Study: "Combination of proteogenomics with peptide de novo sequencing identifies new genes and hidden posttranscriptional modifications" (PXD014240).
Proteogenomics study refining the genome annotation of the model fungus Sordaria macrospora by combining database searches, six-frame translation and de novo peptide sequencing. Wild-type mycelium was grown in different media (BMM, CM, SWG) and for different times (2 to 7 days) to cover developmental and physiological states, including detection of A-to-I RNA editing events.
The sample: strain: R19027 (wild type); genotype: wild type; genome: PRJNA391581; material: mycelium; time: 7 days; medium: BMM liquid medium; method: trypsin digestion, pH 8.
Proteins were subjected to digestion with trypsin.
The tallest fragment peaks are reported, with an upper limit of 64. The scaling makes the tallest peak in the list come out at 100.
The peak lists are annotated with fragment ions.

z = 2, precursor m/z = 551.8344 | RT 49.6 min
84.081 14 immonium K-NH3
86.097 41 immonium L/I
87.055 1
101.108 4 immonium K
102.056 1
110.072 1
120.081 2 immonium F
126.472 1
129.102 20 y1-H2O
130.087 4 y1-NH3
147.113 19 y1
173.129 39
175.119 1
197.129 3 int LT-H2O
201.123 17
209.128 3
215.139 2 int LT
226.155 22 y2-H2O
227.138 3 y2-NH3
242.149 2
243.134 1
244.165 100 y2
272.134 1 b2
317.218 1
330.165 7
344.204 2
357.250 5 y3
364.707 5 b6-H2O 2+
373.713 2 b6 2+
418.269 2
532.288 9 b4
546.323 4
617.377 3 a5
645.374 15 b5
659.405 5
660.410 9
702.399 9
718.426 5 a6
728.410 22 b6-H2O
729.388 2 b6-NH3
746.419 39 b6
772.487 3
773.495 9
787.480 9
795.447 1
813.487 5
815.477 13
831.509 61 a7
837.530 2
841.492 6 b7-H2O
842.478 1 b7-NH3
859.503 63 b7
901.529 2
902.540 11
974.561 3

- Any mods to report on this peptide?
  Nope.

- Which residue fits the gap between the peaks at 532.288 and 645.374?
  Observed 113.086, residue mass 113.084, matched to leucine or isoleucine (L/I).

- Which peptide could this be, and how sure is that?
  RDFLLTLPK [very high]